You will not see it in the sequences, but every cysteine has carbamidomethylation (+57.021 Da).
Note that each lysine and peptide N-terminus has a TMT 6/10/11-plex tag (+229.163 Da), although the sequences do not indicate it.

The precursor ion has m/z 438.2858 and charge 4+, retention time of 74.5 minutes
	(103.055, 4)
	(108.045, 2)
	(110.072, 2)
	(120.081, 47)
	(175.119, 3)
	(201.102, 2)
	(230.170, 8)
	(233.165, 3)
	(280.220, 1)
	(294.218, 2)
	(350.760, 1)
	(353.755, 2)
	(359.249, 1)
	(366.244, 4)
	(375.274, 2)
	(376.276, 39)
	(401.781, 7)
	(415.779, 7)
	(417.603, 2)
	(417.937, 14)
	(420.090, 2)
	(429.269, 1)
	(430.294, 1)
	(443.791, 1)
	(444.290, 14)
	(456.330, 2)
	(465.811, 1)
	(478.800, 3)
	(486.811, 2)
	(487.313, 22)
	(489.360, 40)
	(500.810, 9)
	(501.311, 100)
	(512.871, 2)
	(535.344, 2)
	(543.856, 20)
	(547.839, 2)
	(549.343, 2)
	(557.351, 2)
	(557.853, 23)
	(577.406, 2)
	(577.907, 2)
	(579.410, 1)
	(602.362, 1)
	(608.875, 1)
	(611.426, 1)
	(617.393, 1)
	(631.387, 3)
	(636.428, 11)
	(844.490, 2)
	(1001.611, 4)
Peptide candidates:
1. KSGVGNIFIK (prob. 0.99)
Modified residues: only the fixed ones; Calculated monoisotopic mass: 1749.1121 Da; Share of listed intensity explained: 71%; Cleavages seen: 8 of 9
Peak identities:
- y1, 376.28
- y2, 489.36
- y3, 636.43
- b1^2, 294.22
- b3^2, 366.24
- b4^2, 415.78
- b5^2, 444.29
- b6, 1001.61
- b6^2, 501.31
- b7^2, 557.85
- b8^2, 631.39
- y1-17, 359.25
- b7-17^2, 549.34
- imm F, 120.08
- cleaved tag, 230.17

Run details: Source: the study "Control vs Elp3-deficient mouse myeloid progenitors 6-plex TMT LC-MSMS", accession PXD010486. Sample species: Mus musculus. For digestion, trypsin was used. Spectra from Q Exactive.